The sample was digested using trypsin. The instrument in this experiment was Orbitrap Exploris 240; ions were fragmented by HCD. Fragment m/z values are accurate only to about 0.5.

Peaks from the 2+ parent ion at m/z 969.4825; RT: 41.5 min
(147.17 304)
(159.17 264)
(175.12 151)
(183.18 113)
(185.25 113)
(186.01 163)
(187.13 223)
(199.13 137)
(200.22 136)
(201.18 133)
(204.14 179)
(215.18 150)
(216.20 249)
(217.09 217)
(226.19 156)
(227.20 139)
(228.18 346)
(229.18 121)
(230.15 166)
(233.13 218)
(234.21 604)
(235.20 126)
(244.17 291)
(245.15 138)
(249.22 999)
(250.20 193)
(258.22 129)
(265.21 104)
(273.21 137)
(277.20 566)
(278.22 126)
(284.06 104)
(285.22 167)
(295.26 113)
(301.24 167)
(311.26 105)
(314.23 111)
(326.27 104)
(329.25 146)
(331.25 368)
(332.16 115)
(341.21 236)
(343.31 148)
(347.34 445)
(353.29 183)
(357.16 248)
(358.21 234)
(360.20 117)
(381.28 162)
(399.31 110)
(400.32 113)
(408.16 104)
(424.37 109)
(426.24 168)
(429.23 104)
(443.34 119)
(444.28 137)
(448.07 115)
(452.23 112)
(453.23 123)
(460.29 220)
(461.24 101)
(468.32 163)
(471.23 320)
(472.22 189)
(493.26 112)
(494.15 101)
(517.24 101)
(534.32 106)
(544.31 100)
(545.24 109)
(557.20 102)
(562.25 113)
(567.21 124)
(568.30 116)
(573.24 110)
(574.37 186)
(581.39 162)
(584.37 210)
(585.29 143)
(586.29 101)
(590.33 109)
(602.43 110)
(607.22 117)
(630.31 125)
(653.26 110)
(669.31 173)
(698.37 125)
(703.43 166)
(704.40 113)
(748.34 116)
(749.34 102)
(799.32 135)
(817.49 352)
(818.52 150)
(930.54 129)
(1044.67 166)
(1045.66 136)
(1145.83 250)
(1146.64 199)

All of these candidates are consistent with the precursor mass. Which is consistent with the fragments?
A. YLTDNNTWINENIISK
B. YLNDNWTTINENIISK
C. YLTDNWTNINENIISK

Candidate C. Series b and y, matched ions: 11 for A, 10 for B and 14 for C.

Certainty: secure, 99%
Fragment assignments: y1 147.17 | y2 234.21 | y3 347.34 | y4 460.29 | y5 574.37 | y6 703.43 | y7 817.49 | y8 930.54 | y9 1044.67 | b2 277.20 | b4 493.26 | b5 607.22 | y2-H2O 216.20 | y3-H2O 329.25 | y4-NH3 443.34 | b3-H2O 360.20 | b5-NH3 590.33 | a2 249.22 | W immonium 159.17 | y7 13C 818.52 | y9 13C 1045.66